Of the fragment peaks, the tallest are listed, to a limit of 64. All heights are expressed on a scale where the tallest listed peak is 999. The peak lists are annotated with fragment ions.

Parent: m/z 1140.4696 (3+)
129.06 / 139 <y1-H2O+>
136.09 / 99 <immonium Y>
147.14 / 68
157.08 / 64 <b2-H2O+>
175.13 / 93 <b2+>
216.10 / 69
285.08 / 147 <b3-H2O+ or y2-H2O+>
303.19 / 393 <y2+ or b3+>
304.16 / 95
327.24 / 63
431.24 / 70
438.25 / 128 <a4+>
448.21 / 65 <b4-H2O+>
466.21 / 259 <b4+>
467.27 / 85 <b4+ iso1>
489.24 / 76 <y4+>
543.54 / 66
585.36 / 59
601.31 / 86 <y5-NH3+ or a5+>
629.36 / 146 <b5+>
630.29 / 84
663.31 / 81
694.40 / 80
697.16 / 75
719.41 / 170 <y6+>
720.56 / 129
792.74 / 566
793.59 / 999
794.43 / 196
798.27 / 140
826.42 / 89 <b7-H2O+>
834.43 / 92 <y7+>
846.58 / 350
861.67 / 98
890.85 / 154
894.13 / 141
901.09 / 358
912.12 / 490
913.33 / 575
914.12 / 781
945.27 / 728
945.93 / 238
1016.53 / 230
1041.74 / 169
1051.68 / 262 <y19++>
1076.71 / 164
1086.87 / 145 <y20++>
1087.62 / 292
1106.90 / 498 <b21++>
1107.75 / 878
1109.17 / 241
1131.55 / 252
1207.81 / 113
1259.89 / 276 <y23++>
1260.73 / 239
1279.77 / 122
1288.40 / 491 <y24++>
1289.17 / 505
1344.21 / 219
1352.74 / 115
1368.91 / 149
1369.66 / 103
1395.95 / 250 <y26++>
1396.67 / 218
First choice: SSQYYSQGPTFAAGSSPCDDYQDEDTEADRK selected as M+1 (fair, 65%); alternatively SSQYYSQGPTFAAGSSPCDDYQ[+0.9840]DEDTEADRK (speculative, 15%)
The extra dalton could be deamidation or an isotope peak.
Taxon: Mus musculus | Neutral mass: 3418.387 Da (M+1 peak)

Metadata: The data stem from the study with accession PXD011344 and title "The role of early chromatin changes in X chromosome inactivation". Species sampled: Mus musculus. Conditions of this sample: strain: TX1072 female embryonic stem cell line or derived clone; material: embryonic stem cell nuclear extract; extract: anti-FLAG immunoprecipitation, on-bead digest. Proteins were cut into peptides with trypsin. Which instrument and fragmentation? Orbitrap Fusion and HCD. Fragment masses are of low resolution, good to about 0.5 m/z.